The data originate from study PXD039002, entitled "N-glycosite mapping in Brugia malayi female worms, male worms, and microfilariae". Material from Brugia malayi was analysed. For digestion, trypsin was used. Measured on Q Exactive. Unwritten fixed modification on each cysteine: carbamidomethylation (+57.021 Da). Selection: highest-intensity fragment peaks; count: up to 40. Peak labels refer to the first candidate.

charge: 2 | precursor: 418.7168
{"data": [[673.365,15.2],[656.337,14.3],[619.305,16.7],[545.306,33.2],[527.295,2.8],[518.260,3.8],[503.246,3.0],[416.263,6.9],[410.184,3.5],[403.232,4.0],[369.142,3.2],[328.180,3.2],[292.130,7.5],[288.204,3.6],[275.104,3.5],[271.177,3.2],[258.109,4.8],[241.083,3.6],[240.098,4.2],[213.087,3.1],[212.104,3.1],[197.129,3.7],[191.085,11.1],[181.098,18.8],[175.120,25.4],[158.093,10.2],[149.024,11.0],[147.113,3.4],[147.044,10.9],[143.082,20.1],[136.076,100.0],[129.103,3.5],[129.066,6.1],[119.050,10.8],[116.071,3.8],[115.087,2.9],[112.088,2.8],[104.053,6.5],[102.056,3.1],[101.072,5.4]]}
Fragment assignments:
101.07 → a1+
102.06 → imm(E)
112.09 → imm(R-NH3)
129.07 → internal-GA
136.08 → imm(Y)
158.09 → y1-NH3+
175.12 → y1+
275.10 → b2-NH3+
292.13 → b2+
416.26 → y4+
527.30 → y5-H2O+
545.31 → y5+
Best hit: QYEIGAR
Match confidence: 80%
Other contenders: YQEIGAR (confidence 5%); anything else (confidence 15%)